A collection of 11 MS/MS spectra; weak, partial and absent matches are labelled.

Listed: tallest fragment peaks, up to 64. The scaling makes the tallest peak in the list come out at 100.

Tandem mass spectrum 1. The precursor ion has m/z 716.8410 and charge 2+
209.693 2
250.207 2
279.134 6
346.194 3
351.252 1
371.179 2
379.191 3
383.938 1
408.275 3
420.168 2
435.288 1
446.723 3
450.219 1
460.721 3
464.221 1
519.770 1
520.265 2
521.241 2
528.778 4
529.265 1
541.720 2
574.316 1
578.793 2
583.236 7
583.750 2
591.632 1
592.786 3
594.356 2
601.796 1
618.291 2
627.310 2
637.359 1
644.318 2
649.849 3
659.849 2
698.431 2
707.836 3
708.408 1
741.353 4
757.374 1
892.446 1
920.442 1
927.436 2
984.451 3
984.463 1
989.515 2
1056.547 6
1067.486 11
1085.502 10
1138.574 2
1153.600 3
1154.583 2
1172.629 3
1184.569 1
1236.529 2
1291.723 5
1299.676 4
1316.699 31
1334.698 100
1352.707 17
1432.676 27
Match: R(+6.02)GGS(+79.97)GSHNWGTVK(+4.03), very likely or R(+6.02)GGSGS(+79.97)HNWGTVK(+4.03), long shot
Chemical formula: C50[13C]6H84[2H]4N21O21P
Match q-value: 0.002
Fragment matches for the first candidate: 250.207 [y2], 346.194 [b4-H3PO4], 351.252 [y3], 371.179 [b8-H3PO4 2+], 408.275 [y4], 420.168 [b8 2+], 464.221 [b9-H3PO4 2+], 541.720 [b10 2+], 583.236 [b11-H2O 2+], 592.786 [b12-H3PO4 2+], 594.356 [y5], 627.310 [b7-H3PO4], 707.836 [parent-H2O 2+], 708.408 [y6], 741.353 [b8-H3PO4], 927.436 [b9-H3PO4], 984.451 [b10-H3PO4], 989.515 [y9], 1085.502 [b11-H3PO4], 1184.569 [b12-H3PO4], 1432.676 [parent]

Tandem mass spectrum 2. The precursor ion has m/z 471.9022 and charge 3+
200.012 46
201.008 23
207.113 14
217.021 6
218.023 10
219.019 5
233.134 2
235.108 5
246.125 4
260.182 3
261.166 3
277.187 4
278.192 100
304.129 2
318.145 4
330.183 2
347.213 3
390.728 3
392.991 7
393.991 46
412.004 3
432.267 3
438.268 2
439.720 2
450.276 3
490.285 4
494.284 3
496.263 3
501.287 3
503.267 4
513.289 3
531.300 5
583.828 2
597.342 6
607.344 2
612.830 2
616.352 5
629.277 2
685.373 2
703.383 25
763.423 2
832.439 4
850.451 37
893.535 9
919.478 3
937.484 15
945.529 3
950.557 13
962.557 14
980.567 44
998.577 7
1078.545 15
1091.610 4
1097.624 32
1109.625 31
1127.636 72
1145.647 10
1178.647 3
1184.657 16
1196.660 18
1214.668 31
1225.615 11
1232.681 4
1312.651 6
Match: TSFSLSR(+6.02)PSS(+79.97)PR(+6.02), very likely
Chemical formula: C44[13C]12H93N18O22P
Fragment matches: 207.113 [SF-CO internal], 235.108 [SF internal], 260.182 [y2-H2O], 261.166 [y2-NH3], 278.192 [y2], 318.145 [b3-H2O], 347.213 [y3-H3PO4], 390.728 [y7-H3PO4 2+], 439.720 [y7 2+], 450.276 [SLSR(+6.02) internal], 496.263 [y8 2+], 531.300 [y5-H3PO4], 629.277 [y5], 893.535 [y8-H3PO4], 980.567 [y9-H3PO4], 1078.545 [y9], 1127.636 [y10-H3PO4], 1214.668 [y11-H3PO4], 1225.615 [y10], 1312.651 [y11]

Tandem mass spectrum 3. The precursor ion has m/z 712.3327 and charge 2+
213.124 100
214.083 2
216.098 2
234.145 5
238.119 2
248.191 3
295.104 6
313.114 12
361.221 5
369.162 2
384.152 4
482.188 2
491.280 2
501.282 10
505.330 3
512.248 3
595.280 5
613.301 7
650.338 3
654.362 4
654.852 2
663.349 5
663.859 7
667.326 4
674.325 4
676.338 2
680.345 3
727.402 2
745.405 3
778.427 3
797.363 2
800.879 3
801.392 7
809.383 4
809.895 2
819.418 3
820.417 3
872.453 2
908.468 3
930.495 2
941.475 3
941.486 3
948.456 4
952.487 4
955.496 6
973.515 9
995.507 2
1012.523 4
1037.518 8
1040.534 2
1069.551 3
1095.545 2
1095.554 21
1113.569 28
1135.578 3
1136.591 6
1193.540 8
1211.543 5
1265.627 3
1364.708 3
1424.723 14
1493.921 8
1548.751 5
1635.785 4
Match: GT(+79.97)PMK(+4.03)PNTQATPP, likely or GTPMK(+4.03)PNT(+79.97)QATPP, long shot
Fragment matches for the first candidate: 213.124 [y2], 216.098 [NT internal], 238.119 [b3-H3PO4], 361.221 [PMK(+4.03) internal], 369.162 [b4-H3PO4], 501.282 [b5-H3PO4], 512.248 [PNTQA internal], 613.301 [PNTQAT internal], 663.349 [parent-H3PO4 2+], 663.859 [parent-H3PO4 2+ 13C], 941.486 [b9-H3PO4], 1012.523 [b10-H3PO4], 1113.569 [b11-H3PO4], 1193.540 [b11-H2O], 1211.543 [b11]

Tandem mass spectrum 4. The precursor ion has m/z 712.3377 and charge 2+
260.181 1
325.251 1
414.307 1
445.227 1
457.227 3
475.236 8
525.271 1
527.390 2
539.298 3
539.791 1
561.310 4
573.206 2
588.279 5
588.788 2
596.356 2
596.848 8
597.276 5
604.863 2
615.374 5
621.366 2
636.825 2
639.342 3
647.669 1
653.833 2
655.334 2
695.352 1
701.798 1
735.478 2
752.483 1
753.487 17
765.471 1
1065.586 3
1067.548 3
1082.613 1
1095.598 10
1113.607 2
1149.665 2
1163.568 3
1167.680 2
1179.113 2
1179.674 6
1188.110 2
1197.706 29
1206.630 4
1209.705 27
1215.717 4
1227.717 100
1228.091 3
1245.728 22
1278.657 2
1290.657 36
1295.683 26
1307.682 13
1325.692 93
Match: S(+79.97)SR(+6.02)SS(+79.97)PELTR(+6.02)K(+4.03), long shot or SSR(+6.02)S(+79.97)S(+79.97)PELTR(+6.02)K(+4.03), long shot or SS(+79.97)R(+6.02)SS(+79.97)PELTR(+6.02)K(+4.03), long shot
Fragment matches for the first candidate: 414.307 [y3], 527.390 [y4], 573.206 [b5-H3PO4], 588.279 [b10-H3PO4 2+], 588.788 [b10-H3PO4 2+ 13C], 735.478 [y6-H2O], 753.487 [y6]

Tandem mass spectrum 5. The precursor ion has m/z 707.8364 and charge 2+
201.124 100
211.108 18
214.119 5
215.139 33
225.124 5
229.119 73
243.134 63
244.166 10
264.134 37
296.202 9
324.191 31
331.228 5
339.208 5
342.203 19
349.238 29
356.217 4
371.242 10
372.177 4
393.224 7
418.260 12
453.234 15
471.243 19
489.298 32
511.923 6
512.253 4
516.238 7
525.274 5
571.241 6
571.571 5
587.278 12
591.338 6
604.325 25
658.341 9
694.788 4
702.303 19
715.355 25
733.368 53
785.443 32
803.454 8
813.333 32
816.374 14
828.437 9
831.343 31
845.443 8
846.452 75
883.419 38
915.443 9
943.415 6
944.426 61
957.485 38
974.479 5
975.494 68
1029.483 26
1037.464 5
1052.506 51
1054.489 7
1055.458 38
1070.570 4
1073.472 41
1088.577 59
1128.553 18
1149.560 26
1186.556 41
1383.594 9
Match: EVIEIEDAS(+79.97)PTK(+4.03), near certain
Chemical formula: C57H92[2H]4N13O26P
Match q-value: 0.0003
Fragment matches: 201.124 [a2], 211.108 [b2-H2O], 215.139 [IE-CO internal], 225.124 [IE-H2O internal], 229.119 [b2], 243.134 [IE internal], 324.191 [b3-H2O], 331.228 [y3-H2O], 342.203 [b3], 349.238 [y3], 356.217 [IEI internal], 372.177 [EIE internal], 418.260 [y4-H3PO4], 453.234 [b4-H2O], 471.243 [b4], 489.298 [y5-H3PO4], 516.238 [y4], 587.278 [y5], 604.325 [y6-H3PO4], 702.303 [y6], 733.368 [y7-H3PO4], 813.333 [y7-H2O], 831.343 [y7], 846.452 [y8-H3PO4], 944.426 [y8], 975.494 [y9-H3PO4], 1055.458 [y9-H2O], 1073.472 [y9], 1088.577 [y10-H3PO4], 1186.556 [y10]

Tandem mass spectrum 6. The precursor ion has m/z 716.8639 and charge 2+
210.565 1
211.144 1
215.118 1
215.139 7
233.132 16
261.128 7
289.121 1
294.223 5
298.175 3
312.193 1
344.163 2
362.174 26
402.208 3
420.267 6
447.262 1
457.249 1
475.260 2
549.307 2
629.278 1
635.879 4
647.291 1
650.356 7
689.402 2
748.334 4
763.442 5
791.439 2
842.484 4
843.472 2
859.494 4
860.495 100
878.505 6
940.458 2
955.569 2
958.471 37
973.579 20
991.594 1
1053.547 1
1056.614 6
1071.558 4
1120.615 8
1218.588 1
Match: TLM(+15.99)LPLTEGS(+79.97)LR(+6.02), near certain
Chemical formula: C52[13C]6H104N15O22PS
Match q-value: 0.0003
Fragment matches: 211.144 [LP internal], 215.139 [b2], 233.132 [LM(+15.99)-CO internal], 261.128 [LM(+15.99) internal], 294.223 [y2], 298.175 [b3-CH4SO], 312.193 [PLT internal], 344.163 [b3-H2O], 362.174 [b3], 420.267 [y4-H3PO4], 447.262 [a4], 457.249 [b4-H2O], 475.260 [b4], 549.307 [y5-H3PO4], 629.278 [y5-H2O], 647.291 [y5], 650.356 [y6-H3PO4], 748.334 [y6], 763.442 [y7-H3PO4], 860.495 [y8-H3PO4], 940.458 [y8-H2O], 958.471 [y8], 973.579 [y9-H3PO4], 1053.547 [y9-H2O], 1071.558 [y9], 1120.615 [y10-H3PO4], 1218.588 [y10]

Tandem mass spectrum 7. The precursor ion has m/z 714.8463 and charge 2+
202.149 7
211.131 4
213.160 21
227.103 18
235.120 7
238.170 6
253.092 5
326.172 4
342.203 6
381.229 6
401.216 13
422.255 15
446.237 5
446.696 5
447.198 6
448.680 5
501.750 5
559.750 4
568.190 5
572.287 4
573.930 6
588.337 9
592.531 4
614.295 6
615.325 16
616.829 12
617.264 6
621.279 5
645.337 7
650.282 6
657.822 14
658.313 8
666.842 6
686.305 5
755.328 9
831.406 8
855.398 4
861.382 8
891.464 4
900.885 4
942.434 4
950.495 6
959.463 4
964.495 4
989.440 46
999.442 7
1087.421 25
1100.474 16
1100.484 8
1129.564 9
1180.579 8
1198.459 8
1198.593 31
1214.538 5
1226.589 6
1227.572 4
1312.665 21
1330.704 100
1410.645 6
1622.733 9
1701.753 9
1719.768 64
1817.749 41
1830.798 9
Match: K(+4.03)S(+79.97)GLQTDYATEK(+4.03), very likely
Chemical formula: C57H86[2H]8N15O25P
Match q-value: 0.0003
Fragment matches: 202.149 [b2-H3PO4], 381.229 [y3], 615.325 [y5], 831.406 [y7], 942.434 [y8-NH3], 950.495 [b9-H3PO4], 959.463 [y8], 1129.564 [y10], 1180.579 [b11-H3PO4], 1198.593 [y11-H3PO4]

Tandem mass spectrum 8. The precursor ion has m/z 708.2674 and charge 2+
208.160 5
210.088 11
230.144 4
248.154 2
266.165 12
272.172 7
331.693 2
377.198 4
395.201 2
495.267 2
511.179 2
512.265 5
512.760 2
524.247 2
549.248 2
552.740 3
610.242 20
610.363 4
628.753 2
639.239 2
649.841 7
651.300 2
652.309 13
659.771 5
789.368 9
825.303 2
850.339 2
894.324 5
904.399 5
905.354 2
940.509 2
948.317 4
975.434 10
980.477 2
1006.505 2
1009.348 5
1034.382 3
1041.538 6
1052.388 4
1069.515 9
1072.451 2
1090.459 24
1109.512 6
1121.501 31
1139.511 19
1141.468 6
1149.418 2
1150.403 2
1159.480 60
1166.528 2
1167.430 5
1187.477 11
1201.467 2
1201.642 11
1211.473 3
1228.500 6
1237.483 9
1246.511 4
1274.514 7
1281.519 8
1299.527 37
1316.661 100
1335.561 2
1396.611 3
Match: ASS(+79.97)DADHGAEEDK(+4.03), very likely or AS(+79.97)SDADHGAEEDK(+4.03), long shot
Chemical formula: C51H75[2H]4N16O29P
Fragment matches for the first candidate: 248.154 [y2-H2O], 266.165 [y2], 377.198 [y3-H2O], 395.201 [y3], 524.247 [y4], 652.309 [y6], 789.368 [y7], 904.399 [y8], 975.434 [y9], 1052.388 [b11-H3PO4], 1072.451 [y10-H2O], 1090.459 [y10], 1159.480 [y11-H3PO4], 1167.430 [b12-H3PO4], 1246.511 [y12-H3PO4]

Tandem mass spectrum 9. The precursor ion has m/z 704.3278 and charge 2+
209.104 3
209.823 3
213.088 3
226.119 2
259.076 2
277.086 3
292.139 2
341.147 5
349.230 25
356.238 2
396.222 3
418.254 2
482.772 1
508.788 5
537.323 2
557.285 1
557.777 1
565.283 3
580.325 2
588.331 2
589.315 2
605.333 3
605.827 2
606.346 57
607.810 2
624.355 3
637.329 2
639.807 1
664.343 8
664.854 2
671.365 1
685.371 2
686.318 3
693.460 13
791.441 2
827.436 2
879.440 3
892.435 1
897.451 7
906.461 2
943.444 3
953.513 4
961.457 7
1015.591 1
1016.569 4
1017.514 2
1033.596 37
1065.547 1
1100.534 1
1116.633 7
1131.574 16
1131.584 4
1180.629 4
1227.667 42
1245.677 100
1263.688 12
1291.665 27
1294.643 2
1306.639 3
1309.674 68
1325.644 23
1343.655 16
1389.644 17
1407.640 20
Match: EM(+15.99)PQDLR(+6.02)S(+79.97)PAR(+6.02), near certain
Chemical formula: C41[13C]12H91N18O22PS
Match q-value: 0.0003
Fragment matches: 213.088 [b2-CH4SO], 259.076 [b2-H2O], 277.086 [b2], 341.147 [PQD internal], 349.230 [y3], 396.222 [y6 2+], 418.254 [y4-H3PO4], 557.285 [y9-H2O 2+], 557.777 [y9-NH3 2+], 565.283 [b10-H3PO4 2+], 607.810 [y10-CH4SO 2+], 639.807 [y10 2+], 693.460 [y6-H3PO4], 791.441 [y6], 892.435 [b7], 906.461 [y7], 961.457 [b8-H3PO4], 1033.596 [y9-H3PO4], 1131.574 [y9], 1180.629 [y10-H3PO4], 1407.640 [parent]

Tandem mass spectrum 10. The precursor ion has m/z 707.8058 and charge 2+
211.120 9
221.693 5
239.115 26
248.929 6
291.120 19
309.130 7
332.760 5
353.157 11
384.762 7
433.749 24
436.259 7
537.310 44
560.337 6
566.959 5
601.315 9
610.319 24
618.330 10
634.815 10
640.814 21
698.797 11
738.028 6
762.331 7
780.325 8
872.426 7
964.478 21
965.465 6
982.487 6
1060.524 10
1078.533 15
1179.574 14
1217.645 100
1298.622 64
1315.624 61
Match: HTNPSSSS(+79.97)PGTR(+6.02)T, toss-up or HTNPS(+79.97)SSSPGTR(+6.02)T, long shot or HTNPSSS(+79.97)SPGTR(+6.02)T, long shot or HTNPSS(+79.97)SSPGTR(+6.02)T, long shot
Fragment matches for the first candidate: 211.120 [a2], 239.115 [b2], 353.157 [b3], 537.310 [y5], 698.797 [parent-H2O 2+], 780.325 [b8-H3PO4], 964.478 [y10-H3PO4], 1078.533 [y11-H3PO4], 1179.574 [y12-H3PO4]

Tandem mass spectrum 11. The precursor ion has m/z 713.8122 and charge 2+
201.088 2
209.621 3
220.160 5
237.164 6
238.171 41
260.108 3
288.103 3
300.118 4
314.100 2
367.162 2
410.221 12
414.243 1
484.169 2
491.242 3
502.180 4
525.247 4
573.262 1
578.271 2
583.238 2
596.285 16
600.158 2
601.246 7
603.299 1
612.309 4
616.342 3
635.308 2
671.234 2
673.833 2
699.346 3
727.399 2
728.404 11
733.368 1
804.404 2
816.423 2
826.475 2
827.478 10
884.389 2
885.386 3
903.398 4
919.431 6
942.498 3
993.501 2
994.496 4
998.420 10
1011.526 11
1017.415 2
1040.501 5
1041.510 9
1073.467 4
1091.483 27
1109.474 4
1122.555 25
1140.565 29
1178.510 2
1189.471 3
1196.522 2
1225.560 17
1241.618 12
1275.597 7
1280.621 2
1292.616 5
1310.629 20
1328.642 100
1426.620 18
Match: STES(+79.97)DVK(+4.03)ADGDSK(+4.03), likely or ST(+79.97)ESDVK(+4.03)ADGDSK(+4.03), long shot or S(+79.97)TESDVK(+4.03)ADGDSK(+4.03), long shot
Fragment matches for the first candidate: 220.160 [y2-H2O], 238.171 [y2], 300.118 [b3-H2O], 410.221 [y4], 414.243 [y8 2+], 502.180 [b5-H3PO4], 525.247 [y5], 578.271 [y6-H2O], 596.285 [y6], 600.158 [b5], 601.246 [b6-H3PO4], 728.404 [y7], 733.368 [b7-H3PO4], 804.404 [b8-H3PO4], 827.478 [y8], 884.389 [b8-H2O], 919.431 [b9-H3PO4], 942.498 [y9], 1011.526 [y10-H3PO4], 1017.415 [b9], 1091.483 [b11-H3PO4], 1140.565 [y11-H3PO4], 1178.510 [b12-H3PO4], 1189.471 [b11], 1241.618 [y12-H3PO4], 1426.620 [parent]

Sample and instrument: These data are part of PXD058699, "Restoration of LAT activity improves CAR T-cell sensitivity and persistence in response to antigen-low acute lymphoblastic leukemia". The sample originates from Homo sapiens. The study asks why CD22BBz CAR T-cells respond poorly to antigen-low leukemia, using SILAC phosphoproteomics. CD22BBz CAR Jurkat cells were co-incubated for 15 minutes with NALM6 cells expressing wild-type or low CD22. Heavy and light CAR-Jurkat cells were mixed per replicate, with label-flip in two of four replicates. Protein digestion was performed with trypsin. Note that the instrument was Q Exactive HF-X. The peak lists were processed by MaxQuant, which moves fragments of known charge to their 1+ m/z.